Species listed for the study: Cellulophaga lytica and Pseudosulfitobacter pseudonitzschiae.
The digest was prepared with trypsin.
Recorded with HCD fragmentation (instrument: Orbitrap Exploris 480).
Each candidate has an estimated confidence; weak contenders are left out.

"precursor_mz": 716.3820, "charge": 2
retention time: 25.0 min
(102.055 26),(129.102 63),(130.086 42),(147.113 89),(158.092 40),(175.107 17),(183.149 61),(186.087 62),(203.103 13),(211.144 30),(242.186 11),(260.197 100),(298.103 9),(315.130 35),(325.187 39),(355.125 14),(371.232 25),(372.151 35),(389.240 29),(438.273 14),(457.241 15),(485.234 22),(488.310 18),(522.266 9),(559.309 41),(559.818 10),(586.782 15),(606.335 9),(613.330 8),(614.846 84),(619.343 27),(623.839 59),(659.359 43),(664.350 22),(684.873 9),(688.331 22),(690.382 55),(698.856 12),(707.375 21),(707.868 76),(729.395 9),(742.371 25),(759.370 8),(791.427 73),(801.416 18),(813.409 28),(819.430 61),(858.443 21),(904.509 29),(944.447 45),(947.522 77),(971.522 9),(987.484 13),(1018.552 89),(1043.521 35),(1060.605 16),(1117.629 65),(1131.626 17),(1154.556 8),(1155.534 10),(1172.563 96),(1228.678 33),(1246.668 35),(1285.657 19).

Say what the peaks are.
260.197 (y2), 1172.563 (b11), 147.113 (y1), 947.522 (y8), 707.868 (precursor-NH3^2), 1117.629 (y10), 129.102 (y1-H2O), 186.087 (b2), 819.430 (y7), 623.839 (y11^2), 690.382 (y6), 944.447 (b9), 659.359 (y12^2), 130.086 (y1-NH3), 158.092 (a2), 372.151 (b4), 1043.521 (b10), 315.130 (b3), 1246.668 (y11), 389.240 (y3), 813.409 (b8), 619.343 (y5), 102.055 (imm E), 371.232 (y3-H2O), 742.371 (b7), 485.234 (b5), 707.375 (precursor-H2O^2), 1285.657 (b12), 488.310 (y4), 801.416 (y7-H2O), 1060.605 (y9), 457.241 (a5), 586.782 (b11^2), 355.125 (b4-NH3), 242.186 (y2-H2O), 1155.534 (b11-NH3), 298.103 (b3-NH3), 522.266 (b10^2), 1154.556 (b11-H2O), 613.330 (b6)

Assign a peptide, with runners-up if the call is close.
NAEGLKEAMVEIK - 0.99

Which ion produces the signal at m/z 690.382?
m/z 690.382 represents y6, namely the last 6 residues (AMVEIK), charge 1+.

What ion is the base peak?
m/z 260.197 is y2: the last 2 residues (IK), charge 1+.